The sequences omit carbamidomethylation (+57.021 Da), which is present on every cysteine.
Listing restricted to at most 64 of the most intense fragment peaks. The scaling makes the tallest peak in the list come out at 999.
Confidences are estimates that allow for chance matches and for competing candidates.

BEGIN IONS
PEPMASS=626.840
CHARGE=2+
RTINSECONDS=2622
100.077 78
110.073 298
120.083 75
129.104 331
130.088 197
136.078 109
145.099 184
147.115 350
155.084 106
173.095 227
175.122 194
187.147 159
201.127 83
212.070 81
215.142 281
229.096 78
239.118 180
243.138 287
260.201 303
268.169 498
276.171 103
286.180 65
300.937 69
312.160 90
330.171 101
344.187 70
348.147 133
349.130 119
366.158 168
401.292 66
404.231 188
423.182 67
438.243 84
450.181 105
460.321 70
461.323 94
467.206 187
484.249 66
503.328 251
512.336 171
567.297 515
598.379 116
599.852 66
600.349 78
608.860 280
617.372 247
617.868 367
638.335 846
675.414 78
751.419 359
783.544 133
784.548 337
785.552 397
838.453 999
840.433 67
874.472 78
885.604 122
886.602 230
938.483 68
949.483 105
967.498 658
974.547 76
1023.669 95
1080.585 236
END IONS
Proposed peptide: ATLESLAYQTR [confident, 99%]
From protein: Glycerol kinase (glpK, A0A1D2L4W1)
Neutral mass: 1251.665 Da
Fragment ions: 175.122 (y1); 276.171 (y2); 404.231 (y3); 567.297 (y4); 638.335 (y5); 751.419 (y6); 838.453 (y7); 967.498 (y8); 484.249 (y8++); 1080.585 (y9); 173.095 (b2); 286.180 (b3); 949.483 (y8-H2O); 155.084 (b2-H2O); 268.169 (b3-H2O); 145.099 (a2); 187.147 (TL-CO internal); 201.127 (SL internal); 215.142 (TL internal); 243.138 (LE internal); 312.160 (LES-H2O internal); 330.171 (LES internal); 344.187 (TLE internal); 136.078 (immonium Y)
Probable second peptide in the scan: NNHTPLITVLK (2+), giving 147.115 (y1); 229.096 (b2); 260.201 (y2); 366.158 (b3); 460.321 (y4); 467.206 (b4); 783.544 (y7)

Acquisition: Recorded for this sample: material: bacterial cells; medium: meat simulation medium; time: exponential growth phase. Proteolysis was carried out with trypsin. Note that the data were acquired on Q Exactive HF-X with HCD fragmentation.